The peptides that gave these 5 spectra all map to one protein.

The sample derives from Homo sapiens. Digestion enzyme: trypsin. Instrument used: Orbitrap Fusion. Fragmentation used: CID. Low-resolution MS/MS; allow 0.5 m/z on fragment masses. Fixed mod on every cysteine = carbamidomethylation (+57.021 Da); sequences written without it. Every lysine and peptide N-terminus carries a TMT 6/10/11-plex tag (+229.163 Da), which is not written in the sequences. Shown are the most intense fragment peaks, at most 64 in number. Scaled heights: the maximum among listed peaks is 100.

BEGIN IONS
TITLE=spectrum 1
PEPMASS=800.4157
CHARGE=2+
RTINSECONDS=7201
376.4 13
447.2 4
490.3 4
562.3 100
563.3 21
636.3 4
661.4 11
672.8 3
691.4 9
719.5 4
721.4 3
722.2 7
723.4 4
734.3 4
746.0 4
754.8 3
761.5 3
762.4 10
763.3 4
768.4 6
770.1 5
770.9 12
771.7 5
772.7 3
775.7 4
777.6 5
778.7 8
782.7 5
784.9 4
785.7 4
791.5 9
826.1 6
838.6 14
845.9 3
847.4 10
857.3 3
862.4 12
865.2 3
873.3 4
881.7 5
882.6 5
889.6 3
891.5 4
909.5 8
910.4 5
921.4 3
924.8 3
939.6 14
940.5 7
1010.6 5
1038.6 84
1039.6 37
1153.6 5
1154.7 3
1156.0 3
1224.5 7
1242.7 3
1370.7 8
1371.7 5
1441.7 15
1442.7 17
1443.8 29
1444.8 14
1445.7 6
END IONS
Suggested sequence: GCDVTFEWK
Certainty: 0.99
Fragment assignments:
m/z 376.4: y1
m/z 447.2: b2
m/z 562.3: b3 or y2
m/z 661.4: b4
m/z 691.4: y3
m/z 762.4: b5
m/z 763.3: b5 iso1
m/z 791.5: p-H2O(2+)
m/z 838.6: y4
m/z 891.5: b6-H2O
m/z 909.5: b6
m/z 910.4: b6 iso1
m/z 939.6: y5
m/z 940.5: y5 iso1
m/z 1010.6: a7
m/z 1038.6: y6
m/z 1039.6: y6 iso1
m/z 1153.6: y7
m/z 1154.7: y7 iso1
m/z 1224.5: b8

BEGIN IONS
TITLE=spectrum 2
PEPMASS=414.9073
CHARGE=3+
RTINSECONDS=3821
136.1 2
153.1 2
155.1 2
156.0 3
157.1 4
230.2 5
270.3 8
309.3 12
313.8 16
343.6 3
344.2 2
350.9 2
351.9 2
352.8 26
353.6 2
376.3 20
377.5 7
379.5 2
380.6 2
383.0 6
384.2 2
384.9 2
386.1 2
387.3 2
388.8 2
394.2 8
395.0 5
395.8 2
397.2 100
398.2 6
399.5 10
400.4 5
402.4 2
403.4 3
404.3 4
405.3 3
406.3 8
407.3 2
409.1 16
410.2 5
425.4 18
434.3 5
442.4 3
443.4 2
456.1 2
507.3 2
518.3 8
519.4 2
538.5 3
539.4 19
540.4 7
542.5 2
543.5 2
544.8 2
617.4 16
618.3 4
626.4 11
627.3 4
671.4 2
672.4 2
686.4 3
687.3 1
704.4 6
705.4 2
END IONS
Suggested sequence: SSNVSYK
Certainty: 0.95
Fragment assignments:
m/z 309.3: b4(2+)
m/z 313.8: y3(2+)
m/z 352.8: b5(2+)
m/z 376.3: y1
m/z 377.5: y1 iso1
m/z 404.3: b2
m/z 409.1: p-H2O(3+)
m/z 425.4: b6-H2O(2+)
m/z 434.3: b6(2+)
m/z 518.3: b3
m/z 519.4: b3 iso1
m/z 539.4: y2
m/z 540.4: y2 iso1
m/z 617.4: b4
m/z 618.3: b4 iso1
m/z 626.4: y3
m/z 627.3: y3 iso1
m/z 686.4: b5-H2O
m/z 687.3: b5-H2O iso1
m/z 704.4: b5
m/z 705.4: b5 iso1

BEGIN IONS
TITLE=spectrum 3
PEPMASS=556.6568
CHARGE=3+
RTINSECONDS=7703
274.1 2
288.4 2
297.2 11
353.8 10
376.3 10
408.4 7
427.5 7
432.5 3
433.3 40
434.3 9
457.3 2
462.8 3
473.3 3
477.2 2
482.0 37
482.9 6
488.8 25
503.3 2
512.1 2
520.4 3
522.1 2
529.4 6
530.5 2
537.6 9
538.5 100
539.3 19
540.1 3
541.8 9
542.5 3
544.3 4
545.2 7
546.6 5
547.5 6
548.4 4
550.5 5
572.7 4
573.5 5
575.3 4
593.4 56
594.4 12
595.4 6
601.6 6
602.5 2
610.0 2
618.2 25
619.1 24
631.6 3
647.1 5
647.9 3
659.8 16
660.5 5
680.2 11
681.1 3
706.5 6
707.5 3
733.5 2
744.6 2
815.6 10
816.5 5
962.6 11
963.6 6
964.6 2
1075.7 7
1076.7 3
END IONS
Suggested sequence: VQSSIAFLCGK
Certainty: 0.99
Fragment assignments:
m/z 297.2: y3(2+)
m/z 353.8: y4(2+)
m/z 376.3: y1
m/z 408.4: b6(2+)
m/z 433.3: y2
m/z 434.3: y2 iso1
m/z 457.3: b2
m/z 462.8: y6(2+)
m/z 482.0: b7(2+)
m/z 538.5: b8(2+)
m/z 575.3: y3-H2O
m/z 593.4: y3
m/z 594.4: y3 iso1
m/z 618.2: b9(2+)
m/z 706.5: y4
m/z 707.5: y4 iso1
m/z 744.6: b5
m/z 815.6: b6
m/z 816.5: b6 iso1
m/z 962.6: b7
m/z 963.6: b7 iso1
m/z 1075.7: b8
m/z 1076.7: b8 iso1

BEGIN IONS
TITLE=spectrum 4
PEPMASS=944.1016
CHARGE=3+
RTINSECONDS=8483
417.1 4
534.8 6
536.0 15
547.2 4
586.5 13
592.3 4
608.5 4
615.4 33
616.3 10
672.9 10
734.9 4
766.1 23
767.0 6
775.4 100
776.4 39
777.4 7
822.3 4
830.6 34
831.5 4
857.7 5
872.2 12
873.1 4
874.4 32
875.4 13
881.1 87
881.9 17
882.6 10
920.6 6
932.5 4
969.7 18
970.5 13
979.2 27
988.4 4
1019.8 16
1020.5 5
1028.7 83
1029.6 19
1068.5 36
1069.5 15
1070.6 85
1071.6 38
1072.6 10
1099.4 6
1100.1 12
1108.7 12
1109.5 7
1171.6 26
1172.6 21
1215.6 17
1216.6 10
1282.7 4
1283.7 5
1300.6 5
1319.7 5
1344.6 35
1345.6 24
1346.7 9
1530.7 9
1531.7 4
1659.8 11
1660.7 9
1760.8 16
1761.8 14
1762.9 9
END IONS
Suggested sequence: TSECDFVFEWETPVVCPDEVR
Certainty: 0.99
Fragment assignments:
m/z 534.8: b7(2+)
m/z 536.0: y9(2+)
m/z 547.2: b3
m/z 586.5: y10(2+)
m/z 608.5: b8(2+)
m/z 615.4: y5
m/z 616.3: y5 iso1
m/z 672.9: b9(2+)
m/z 734.9: y12-H2O(2+)
m/z 766.1: b10(2+)
m/z 775.4: y6
m/z 776.4: y6 iso1
m/z 822.3: b5
m/z 830.6: b11(2+)
m/z 872.2: b12-H2O(2+)
m/z 874.4: y7
m/z 875.4: y7 iso1
m/z 881.1: b12(2+)
m/z 920.6: b13-H2O(2+)
m/z 979.2: b14(2+)
m/z 1019.8: b15-H2O(2+)
m/z 1028.7: b15(2+)
m/z 1068.5: b7
m/z 1069.5: b7 iso1
m/z 1070.6: y9
m/z 1071.6: y9 iso1
m/z 1099.4: b16-H2O(2+)
m/z 1108.7: b16(2+)
m/z 1171.6: y10
m/z 1172.6: y10 iso1
m/z 1215.6: b8
m/z 1216.6: b8 iso1
m/z 1282.7: y11-H2O
m/z 1283.7: y11-NH3
m/z 1300.6: y11
m/z 1319.7: b20-H2O(2+)
m/z 1344.6: b9
m/z 1345.6: b9 iso1
m/z 1530.7: b10
m/z 1531.7: b10 iso1
m/z 1659.8: b11
m/z 1660.7: b11 iso1
m/z 1760.8: b12
m/z 1761.8: b12 iso1

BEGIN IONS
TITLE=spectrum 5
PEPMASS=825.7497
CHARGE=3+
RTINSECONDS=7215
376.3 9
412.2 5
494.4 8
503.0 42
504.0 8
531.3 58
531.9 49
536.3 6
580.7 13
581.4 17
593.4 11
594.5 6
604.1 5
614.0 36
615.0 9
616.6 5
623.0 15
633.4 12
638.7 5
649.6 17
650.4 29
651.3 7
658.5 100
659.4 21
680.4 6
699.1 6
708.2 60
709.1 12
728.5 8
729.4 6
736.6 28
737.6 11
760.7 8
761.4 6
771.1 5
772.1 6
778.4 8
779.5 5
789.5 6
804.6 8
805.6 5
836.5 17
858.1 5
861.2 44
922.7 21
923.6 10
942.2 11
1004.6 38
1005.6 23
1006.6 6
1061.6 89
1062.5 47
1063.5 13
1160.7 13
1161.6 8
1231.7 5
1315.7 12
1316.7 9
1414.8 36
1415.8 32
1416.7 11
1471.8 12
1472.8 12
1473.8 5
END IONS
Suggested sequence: TYSVGVCTFAVGPEQGGCK
Certainty: 0.99
Fragment assignments:
m/z 376.3: y1
m/z 494.4: b2
m/z 503.0: y7(2+)
m/z 531.3: y8(2+)
m/z 536.3: y2
m/z 580.7: y9(2+)
m/z 581.4: b3
m/z 593.4: y3
m/z 614.0: b9-H2O(2+)
m/z 616.6: y10(2+)
m/z 623.0: b9(2+)
m/z 633.4: y4-NH3
m/z 649.6: b10-H2O(2+)
m/z 650.4: y4
m/z 651.3: y4 iso1
m/z 658.5: b10(2+)
m/z 680.4: b4
m/z 699.1: b11-H2O(2+)
m/z 708.2: b11(2+)
m/z 736.6: b12(2+)
m/z 778.4: y5
m/z 836.5: b6
m/z 942.2: b16(2+)
m/z 1004.6: y7
m/z 1005.6: y7 iso1
m/z 1061.6: y8
m/z 1062.5: y8 iso1
m/z 1160.7: y9
m/z 1161.6: y9 iso1
m/z 1231.7: y10
m/z 1315.7: b10
m/z 1316.7: b10 iso1
m/z 1414.8: b11
m/z 1415.8: b11 iso1
m/z 1471.8: b12
m/z 1472.8: b12 iso1

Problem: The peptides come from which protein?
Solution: Cation-independent mannose-6-phosphate receptor (IGF2R, P11717).